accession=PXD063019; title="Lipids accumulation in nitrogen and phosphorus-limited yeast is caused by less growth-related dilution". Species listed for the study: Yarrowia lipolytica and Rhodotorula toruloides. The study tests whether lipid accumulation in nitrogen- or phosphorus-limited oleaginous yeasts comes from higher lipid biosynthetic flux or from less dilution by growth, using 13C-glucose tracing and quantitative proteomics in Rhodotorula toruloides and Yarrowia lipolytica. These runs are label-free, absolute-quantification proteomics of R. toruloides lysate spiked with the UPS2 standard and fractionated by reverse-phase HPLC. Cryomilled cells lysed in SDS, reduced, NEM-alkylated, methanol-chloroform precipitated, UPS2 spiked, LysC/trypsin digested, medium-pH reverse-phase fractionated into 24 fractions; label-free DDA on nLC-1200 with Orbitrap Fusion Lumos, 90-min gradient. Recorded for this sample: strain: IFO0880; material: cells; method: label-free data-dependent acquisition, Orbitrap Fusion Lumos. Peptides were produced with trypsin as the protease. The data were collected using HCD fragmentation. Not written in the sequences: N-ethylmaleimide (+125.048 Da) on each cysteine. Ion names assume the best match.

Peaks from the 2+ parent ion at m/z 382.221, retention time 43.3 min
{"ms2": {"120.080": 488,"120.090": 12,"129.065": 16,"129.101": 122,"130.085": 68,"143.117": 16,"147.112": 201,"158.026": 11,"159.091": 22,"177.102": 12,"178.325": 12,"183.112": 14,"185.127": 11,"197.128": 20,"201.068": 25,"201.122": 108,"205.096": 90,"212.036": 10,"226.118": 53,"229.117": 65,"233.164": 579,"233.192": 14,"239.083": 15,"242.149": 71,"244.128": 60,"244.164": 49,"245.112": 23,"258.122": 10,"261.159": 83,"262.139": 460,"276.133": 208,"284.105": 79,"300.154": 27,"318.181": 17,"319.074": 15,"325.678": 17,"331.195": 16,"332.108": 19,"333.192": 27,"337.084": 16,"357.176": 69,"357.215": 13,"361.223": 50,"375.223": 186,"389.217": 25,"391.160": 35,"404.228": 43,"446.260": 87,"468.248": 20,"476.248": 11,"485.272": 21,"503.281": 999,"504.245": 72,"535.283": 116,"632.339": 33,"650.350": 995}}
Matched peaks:
y1: 147.112
y2: 262.139
y3: 375.223
y4: 446.260
y5: 503.281
y6: 650.350
y6++: 325.678
b2: 261.159
b3: 318.181
b4: 389.217
y1-H2O: 129.101
y1-NH3: 130.085
y2-H2O: 244.128
y2-NH3: 245.112
y3-H2O: 357.215
y5-H2O: 485.272
y6-H2O: 632.339
a2: 233.164
a4: 361.223
GA internal: 129.065
FG-CO internal: 177.102
AL internal: 185.127
LD-CO internal: 201.122
FG internal: 205.096
LD internal: 229.117
GAL internal: 242.149
FGA internal: 276.133
ALD internal: 300.154
GALD internal: 357.176
imm. F: 120.080
First choice: IFGALDK - 0.99
Modified residues: none
Molecular formula: C36H58N8O10
Calculated mass: 762.4276 Da
Matched intensity: 87%
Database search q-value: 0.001
Observed mass: 762.427 Da